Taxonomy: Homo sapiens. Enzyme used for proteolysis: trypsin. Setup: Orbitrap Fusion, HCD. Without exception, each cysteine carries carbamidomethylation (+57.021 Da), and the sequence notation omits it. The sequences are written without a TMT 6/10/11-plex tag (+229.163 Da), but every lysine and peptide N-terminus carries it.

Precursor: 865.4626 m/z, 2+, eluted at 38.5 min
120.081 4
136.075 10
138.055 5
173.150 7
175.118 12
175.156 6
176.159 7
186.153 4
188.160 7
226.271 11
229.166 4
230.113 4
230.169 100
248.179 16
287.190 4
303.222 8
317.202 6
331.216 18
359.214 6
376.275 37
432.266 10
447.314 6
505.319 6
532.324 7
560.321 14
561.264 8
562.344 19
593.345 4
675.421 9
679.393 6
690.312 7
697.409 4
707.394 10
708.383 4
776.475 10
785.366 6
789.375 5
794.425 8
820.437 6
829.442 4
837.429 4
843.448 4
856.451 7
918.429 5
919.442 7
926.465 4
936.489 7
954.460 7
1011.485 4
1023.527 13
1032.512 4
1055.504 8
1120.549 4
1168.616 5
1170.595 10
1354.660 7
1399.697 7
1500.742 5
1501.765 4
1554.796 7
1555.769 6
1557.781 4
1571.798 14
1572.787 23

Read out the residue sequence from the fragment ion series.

In neutral form, the 2+ precursor at m/z 865.4626 has a mass of 1728.911 Da.

The y ladder begins at 19.018 (water plus a proton) and is read from the C-terminus:
y1 376.275: +357.257 = K(+229.16)
y2 505.319: +129.044 = E
y3 562.344: +57.025 = G
y4 675.421: +113.077 = L/I
y5 776.475: +101.054 = T
y6 936.489: +160.014 = C(+57.02)
y7 1023.527: +87.038 = S
y8 1170.595: +147.068 = F
y10 1399.697: +229.102 = a gap that fits Q + T (order open)
Last y ion to MH+: 330.22 = T with the terminal +229.16

Series: b; read from: N-terminus; start: a proton (1.007):
b1 331.216: +330.209 = T with the terminal +229.16
b2 432.266: +101.050 = T
b3 560.321: +128.055 = Q
b4 707.394: +147.073 = F
b5 794.425: +87.031 = S
b6 954.460: +160.035 = C(+57.02)
b7 1055.504: +101.044 = T
b 1354.660: +299.156 = a gap that fits L/I + W (order open)
The whole peptide (MH+ - H2O) lies 357.25 above the last b ion, matching K(+229.16)

The match is TTQFSCTLGEK (calculated mass 1728.912 Da). The steps do not tell L from I, so the letters chosen there are not shown by the ladders.

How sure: 0.99
Marked peaks: cleaved tag (230.169), y(1) (376.275), y(3) (562.344), b(1) (331.216), b(3) (560.321), y(7) (1023.527), b(2) (432.266), y(5) (776.475), y(8) (1170.595), b(4) (707.394), y(4) (675.421), b(5) (794.425), b(7) (1055.504), a(1) (303.222), prec-H2O²⁺ (856.451), y(6) (936.489), b(10) (1354.660), b(6) (954.460), y(10) (1399.697), a(3) (532.324), y(2) (505.319), a(4) (679.393), a(6) (926.465), Imm-F (120.081)